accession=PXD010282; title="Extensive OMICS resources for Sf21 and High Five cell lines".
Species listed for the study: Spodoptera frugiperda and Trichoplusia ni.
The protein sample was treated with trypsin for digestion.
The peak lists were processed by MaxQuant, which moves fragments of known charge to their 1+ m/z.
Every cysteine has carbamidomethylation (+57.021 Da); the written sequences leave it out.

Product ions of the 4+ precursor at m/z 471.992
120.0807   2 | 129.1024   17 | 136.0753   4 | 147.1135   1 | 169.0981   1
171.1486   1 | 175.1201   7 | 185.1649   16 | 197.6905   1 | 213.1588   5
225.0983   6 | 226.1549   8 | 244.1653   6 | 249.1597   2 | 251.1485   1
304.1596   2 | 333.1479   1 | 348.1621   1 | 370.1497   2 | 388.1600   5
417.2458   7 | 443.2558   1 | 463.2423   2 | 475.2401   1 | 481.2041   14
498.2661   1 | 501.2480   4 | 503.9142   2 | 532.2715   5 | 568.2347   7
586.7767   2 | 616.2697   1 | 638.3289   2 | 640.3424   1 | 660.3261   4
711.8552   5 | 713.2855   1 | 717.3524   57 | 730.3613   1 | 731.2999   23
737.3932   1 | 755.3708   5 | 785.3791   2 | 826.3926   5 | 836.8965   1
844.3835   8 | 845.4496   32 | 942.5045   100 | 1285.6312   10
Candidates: {"VLYSHLDDPKGQDIER": "near certain, 99%"}
Elemental formula: C82H129N23O28
Share of listed intensity explained: 77%
Source protein: Aconitate hydratase, mitochondrial (LOC113494725, A0A7E5VL02)
Fragment ions: 942.50 y8+, 717.35 y6+, 845.45 y7+, 185.16 a2+, 481.20 int HLDD, 1285.63 y11+, 226.15 int PK, 175.12 y1+, 417.25 y3+, 225.10 int SH, 388.16 int YSH, 755.37 y13++, 711.86 y12++, 532.27 y4+, 213.16 b2+, 136.08 imm. Y, 501.25 int LYSH, 660.33 y5+, 370.15 int YSH-H2O, 304.16 y2+, 503.91 y13+++, 586.78 y10++, 463.24 y8-NH3++, 251.15 int HL, 836.90 y14++